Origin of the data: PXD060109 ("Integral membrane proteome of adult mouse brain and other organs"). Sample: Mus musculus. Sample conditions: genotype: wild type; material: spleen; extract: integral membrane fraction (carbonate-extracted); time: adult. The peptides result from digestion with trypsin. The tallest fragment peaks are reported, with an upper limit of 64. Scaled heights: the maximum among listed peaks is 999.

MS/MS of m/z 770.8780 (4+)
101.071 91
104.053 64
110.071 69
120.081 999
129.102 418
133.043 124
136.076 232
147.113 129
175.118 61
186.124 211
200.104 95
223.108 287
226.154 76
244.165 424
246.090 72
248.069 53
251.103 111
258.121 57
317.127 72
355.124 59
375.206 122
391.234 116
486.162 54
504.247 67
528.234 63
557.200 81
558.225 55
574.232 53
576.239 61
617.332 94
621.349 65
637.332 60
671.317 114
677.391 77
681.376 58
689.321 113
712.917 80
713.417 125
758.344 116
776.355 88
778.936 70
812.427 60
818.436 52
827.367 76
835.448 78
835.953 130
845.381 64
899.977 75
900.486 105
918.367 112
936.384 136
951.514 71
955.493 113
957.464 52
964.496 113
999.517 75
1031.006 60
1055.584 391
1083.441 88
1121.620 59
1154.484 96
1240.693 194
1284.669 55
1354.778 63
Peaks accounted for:
147.113 → y_1
244.165 → y_2
375.206 → y_3
504.247 → y_4
617.332 → y_5
1055.584 → y_9
1240.693 → y_11
677.391 → y_12^2
712.917 → y_13^2
835.448 → y_15^2
899.977 → y_16^2
999.517 → y_18^2
251.103 → b_2
576.239 → b_5
689.321 → b_6
776.355 → b_7
936.384 → b_8
1083.441 → b_9
1154.484 → b_10
129.102 → y_1-H2O
226.154 → y_2-H2O
955.493 → y_17-NH3^2
558.225 → b_5-H2O
671.317 → b_6-H2O
758.344 → b_7-H2O
918.367 → b_8-H2O
223.108 → a_2
186.124 → internal GK
200.104 → internal AQ
246.090 → internal NM
248.069 → internal SC(+57.02)
317.127 → internal NMA
681.376 → internal PDLIIE
101.071 → immonium Q
104.053 → immonium M
110.071 → immonium H
120.081 → immonium F
133.043 → immonium C(cam)
136.076 → immonium Y
713.417 → y_13^2 iso1
835.953 → y_15^2 iso1
900.486 → y_16^2 iso1
Sequences that fit:
1. YSHTSLSC(+57.02)FAQENMAIGKPDLIIEMPK - 99%
Modifications: carbamidomethylation on C8
Molecular formula: C135H214N34O42S3
Bond coverage: 18 of 26
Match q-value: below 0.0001
Measured neutral mass: 3079.483 Da
Order not shown by the fragments: Y1-S2, H3-S5, N13-M14, G17-K18, P19-I22